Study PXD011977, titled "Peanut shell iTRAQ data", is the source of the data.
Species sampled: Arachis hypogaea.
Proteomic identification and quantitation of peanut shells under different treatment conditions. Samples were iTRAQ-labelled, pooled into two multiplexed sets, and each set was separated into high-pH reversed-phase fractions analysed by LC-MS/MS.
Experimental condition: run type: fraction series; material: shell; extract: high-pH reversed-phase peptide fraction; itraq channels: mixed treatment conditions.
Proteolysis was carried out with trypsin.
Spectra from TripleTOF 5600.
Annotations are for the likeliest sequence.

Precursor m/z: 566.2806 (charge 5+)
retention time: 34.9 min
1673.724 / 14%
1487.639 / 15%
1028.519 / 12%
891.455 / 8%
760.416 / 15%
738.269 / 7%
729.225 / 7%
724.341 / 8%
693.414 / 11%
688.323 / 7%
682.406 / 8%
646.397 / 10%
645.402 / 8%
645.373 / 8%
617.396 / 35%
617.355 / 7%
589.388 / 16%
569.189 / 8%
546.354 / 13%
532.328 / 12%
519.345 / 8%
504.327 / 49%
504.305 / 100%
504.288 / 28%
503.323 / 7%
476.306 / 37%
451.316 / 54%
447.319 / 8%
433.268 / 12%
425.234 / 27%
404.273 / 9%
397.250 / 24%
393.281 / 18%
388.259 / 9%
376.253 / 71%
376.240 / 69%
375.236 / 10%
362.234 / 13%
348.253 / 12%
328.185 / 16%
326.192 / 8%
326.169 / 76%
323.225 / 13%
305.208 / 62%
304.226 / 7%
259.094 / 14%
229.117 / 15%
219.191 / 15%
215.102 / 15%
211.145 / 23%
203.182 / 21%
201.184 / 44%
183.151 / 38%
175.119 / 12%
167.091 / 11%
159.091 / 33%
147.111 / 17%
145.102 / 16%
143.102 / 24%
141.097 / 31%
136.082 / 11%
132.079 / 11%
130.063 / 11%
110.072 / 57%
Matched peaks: 110.072 is immonium H | 159.091 is immonium W | 305.208 is cleaved tag | 326.169 is int PLD | 328.185 is int LDV | 348.253 is a1 | 376.253 is b1 | 425.234 is int PLDV | 451.316 is y1 | 476.306 is a2 | 504.305 is b2 | 589.388 is a3 | 617.396 is b3 | 645.402 is y3 | 760.416 is y4 | 891.455 is y5 | 1028.519 is y6 | 1487.639 is y10 | 1673.724 is y11
Candidates:
- (+304.21)-AQIPLDVIWNDDDHMDGHK(+304.21) [0.99]
Calculated monoisotopic mass: 2826.4220 Da
Cleavages seen: 10 of 18
Neutral mass: 2826.367 Da
Stretches of unproven order: P4-I8, N10-D13, G17-H18